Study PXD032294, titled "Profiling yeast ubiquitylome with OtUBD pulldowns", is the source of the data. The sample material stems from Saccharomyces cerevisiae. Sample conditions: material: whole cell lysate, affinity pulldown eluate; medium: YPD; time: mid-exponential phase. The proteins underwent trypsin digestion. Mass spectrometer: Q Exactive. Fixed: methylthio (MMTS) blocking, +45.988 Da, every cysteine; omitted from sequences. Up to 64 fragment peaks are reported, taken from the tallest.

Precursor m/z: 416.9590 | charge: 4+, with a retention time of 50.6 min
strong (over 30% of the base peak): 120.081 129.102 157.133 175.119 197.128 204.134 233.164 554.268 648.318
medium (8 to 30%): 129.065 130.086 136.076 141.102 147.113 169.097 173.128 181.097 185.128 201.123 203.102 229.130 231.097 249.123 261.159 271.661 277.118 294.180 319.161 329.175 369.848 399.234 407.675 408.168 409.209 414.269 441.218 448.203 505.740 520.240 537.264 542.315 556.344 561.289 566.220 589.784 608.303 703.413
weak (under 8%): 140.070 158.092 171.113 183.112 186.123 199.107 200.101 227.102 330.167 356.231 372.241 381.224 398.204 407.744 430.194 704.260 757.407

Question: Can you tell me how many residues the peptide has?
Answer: Its length is 15 residues.

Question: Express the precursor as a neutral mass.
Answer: Subtract 1.00728 from the m/z and multiply the result by 4: 1663.807 Da.

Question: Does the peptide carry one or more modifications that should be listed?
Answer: Yes. To report: deamidation on N10.

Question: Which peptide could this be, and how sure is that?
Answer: IFEPAPESHN(deam)GRPGR (confident)

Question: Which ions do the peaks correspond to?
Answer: imm(F) at 120.081, y1 at 175.119, y10^2+ at 554.268, a2 at 233.164, y5^2+ at 271.661, y8^2+ at 441.218, y10^3+ at 369.848, b2 at 261.159, y5 at 542.315, y11^2+ at 589.784, y9^2+ at 505.740, int. PESHN(deam) at 566.220, y6^2+ at 329.175, y1-NH3 at 158.092

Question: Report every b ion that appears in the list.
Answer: b2.

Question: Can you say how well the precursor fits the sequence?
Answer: Error +0.1 ppm vs. calculated m/z 416.9589.

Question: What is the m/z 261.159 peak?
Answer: m/z 261.159 corresponds to b2, i.e. the first 2 residues (IF), charge 1+.

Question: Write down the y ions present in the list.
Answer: y1, y5, y6, y8, y9, y10 and y11.